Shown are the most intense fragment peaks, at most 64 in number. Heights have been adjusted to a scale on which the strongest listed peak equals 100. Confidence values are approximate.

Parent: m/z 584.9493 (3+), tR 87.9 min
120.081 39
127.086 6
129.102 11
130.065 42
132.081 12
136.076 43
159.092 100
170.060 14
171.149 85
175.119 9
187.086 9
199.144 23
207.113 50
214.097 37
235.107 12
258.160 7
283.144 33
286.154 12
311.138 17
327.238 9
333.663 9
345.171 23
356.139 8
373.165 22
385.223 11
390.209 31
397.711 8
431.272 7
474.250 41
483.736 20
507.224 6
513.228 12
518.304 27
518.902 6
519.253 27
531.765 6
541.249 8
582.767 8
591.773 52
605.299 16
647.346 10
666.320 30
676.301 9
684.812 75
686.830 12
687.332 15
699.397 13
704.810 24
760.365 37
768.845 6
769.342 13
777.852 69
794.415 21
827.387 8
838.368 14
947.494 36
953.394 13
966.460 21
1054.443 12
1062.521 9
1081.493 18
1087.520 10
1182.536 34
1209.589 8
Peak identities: y3 (431.272), y4 (518.304), y5 (647.346), y6 (794.415), y6++ (397.711), y8 (966.460), y8++ (483.736), y9 (1081.493), y9++ (541.249), y10 (1182.536), y10++ (591.773), y11++ (684.812), y12++ (777.852), y12+++ (518.902), y13++ (827.387), b2 (199.144), b3 (385.223), y1-H2O (129.102), y10-H2O++ (582.767), y11-NH3++ (676.301), y12-H2O++ (768.845), y12-NH3++ (769.342), a2 (171.149), internal VW-CO (258.160), internal VW (286.154), internal WW-CO (345.171), internal WW (373.165), immonium F (120.081), immonium W (159.092)
Hits: {"VVWWTDGDFESQRK": 0.99}
PTMs: none
Precursor error: -0.4 ppm
Bond coverage: 10 of 13
Protein: Uncharacterized protein (CHLRE_03g204500v5, A0A2K3DZ68)
Residues whose order the peaks leave open: G7-D8, Q12-K14

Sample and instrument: The sample was prepared from Chlamydomonas reinhardtii. Sample conditions: material: soluble secretome of mating gametes; extract: SDS-PAGE gel slice, tryptic digest. Digest: trypsin. Note that the instrument was Orbitrap Fusion.